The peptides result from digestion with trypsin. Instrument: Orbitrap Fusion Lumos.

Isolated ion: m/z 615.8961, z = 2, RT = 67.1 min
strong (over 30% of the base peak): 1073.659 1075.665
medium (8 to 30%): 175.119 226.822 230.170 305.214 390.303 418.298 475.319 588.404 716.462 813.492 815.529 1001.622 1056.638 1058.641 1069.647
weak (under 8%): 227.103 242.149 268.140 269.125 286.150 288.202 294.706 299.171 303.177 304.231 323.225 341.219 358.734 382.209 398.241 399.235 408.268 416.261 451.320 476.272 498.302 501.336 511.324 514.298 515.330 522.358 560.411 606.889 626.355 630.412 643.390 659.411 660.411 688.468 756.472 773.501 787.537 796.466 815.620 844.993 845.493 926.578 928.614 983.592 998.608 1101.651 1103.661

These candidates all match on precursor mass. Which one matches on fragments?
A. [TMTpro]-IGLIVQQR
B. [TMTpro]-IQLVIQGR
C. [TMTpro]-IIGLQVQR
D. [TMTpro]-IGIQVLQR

D.

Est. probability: 99%
Labelled peaks: 175.119: y1, 286.150: y2-NH3, 299.171: internal-GIQ, 303.177: y2, 305.214: intact tag, 341.219: internal-IQV, 390.303: a1, 398.241: internal-GIQV, 399.235: y3-NH3, 416.261: y3, 418.298: b1, 475.319: b2, 498.302: y4-NH3, 515.330: y4, 560.411: a3, 588.404: b3, 606.889: p-H2O^2+, 626.355: y5-NH3, 643.390: y5, 688.468: a4, 716.462: b4, 756.472: y6, 787.537: a5, 796.466: y7-NH3, 813.492: y7, 815.529: b5, 928.614: b6